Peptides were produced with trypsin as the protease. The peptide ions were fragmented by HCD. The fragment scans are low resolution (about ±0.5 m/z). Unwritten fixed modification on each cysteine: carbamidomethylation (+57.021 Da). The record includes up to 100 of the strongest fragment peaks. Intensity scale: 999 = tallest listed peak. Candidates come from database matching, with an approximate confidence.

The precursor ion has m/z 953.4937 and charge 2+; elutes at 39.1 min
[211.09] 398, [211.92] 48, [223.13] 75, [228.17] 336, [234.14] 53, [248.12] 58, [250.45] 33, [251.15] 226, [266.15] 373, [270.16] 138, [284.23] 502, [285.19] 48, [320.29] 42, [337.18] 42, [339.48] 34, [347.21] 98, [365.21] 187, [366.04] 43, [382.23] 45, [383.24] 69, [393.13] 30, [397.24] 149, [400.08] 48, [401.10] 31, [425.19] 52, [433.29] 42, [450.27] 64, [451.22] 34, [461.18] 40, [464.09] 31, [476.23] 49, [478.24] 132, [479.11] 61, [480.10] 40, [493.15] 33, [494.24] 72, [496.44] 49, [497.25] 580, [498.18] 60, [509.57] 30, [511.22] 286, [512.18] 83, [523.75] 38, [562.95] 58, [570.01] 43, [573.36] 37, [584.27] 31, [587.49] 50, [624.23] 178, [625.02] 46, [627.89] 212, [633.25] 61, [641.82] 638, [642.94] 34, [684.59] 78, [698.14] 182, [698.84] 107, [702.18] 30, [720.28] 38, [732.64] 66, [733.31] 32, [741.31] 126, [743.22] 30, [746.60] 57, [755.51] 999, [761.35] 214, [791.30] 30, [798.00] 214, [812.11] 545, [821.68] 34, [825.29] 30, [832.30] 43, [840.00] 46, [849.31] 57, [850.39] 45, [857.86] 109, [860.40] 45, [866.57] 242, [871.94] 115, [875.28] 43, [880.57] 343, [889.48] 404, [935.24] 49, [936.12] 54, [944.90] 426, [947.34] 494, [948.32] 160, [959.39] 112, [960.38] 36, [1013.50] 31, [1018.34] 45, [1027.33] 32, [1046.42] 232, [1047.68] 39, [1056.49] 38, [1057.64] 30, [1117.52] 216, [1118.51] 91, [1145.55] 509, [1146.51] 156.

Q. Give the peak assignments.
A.
211.09  b2-17
228.17  b2
266.15  y2-18
284.23  y2
365.21  b4-17
366.04  b4-17 M+1
382.23  b4
397.24  y3
494.24  y4-17
497.25  b5
498.18  b5 M+1
511.22  y4
512.18  y4 M+1
624.23  y5
641.82  b12(2+)
755.51  b14(2+)
761.35  y6
812.11  b15(2+)
832.30  b8
860.40  y7
880.57  b16(2+)
944.90  prec-18(2+)
947.34  b9
948.32  b9 M+1
959.39  y8
960.38  y8 M+1
1046.42  b10
1056.49  y9-18
1117.52  a11
1145.55  b11
1146.51  b11 M+1

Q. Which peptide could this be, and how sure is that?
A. ARPGDMGFDVVHLNLHK (confidence 99%)